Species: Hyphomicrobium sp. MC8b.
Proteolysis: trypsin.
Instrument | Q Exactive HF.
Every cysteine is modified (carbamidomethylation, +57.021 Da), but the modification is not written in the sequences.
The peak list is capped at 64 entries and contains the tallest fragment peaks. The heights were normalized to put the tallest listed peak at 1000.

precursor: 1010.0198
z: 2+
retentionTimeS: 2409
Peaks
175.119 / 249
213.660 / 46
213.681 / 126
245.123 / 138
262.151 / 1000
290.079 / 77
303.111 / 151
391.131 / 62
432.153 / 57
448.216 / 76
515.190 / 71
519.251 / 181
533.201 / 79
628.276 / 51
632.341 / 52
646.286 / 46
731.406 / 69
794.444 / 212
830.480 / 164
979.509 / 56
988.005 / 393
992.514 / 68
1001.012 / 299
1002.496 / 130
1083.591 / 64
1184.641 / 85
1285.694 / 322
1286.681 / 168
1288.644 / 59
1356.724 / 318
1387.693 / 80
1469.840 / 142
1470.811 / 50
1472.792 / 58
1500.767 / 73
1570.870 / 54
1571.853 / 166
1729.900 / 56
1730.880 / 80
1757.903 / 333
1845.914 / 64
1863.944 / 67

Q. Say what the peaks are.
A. 175.119 (y1 +R) | 262.151 (y2 +S) | 448.216 (y4 +GE) | 519.251 (y5 +A) | 632.341 (y6 +I) | 731.406 (y7 +V) | 830.480 (y8 +V) | 794.444 (y15++) | 303.111 (b3 +AAC) | 432.153 (b4 +E) | 533.201 (b5 +T) | 646.286 (b6 +L) | 1288.644 (b12) | 1387.693 (b13 +V) | 1500.767 (b14 +I) | 1757.903 (b17 +AGE) | 245.123 (y2-NH3) | 1083.591 (y10-NH3) | 1184.641 (y11-NH3) | 1285.694 (y12-NH3) | 1356.724 (y13-NH3) | 1570.870 (y15-NH3) | 515.190 (b5-H2O) | 628.276 (b6-H2O) | 1472.792 (a14) | 1729.900 (a17) | 1001.012 (p-H2O++) | 290.079 (internal CE) | 391.131 (internal CET)

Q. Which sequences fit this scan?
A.
* AACETLATTNRVVIAGESR (0.99)

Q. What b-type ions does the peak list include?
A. b3, b4, b5, b6, b12, b13, b14 and b17.

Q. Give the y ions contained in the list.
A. y1, y2, y4, y5, y6, y7, y8 and y15.

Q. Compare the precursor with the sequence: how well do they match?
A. The m/z calculates to 1010.0180, so the error is +1.8 ppm.

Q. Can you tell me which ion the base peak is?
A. m/z 262.151 is identified as y2, representing the last 2 residues (SR), charge 1+.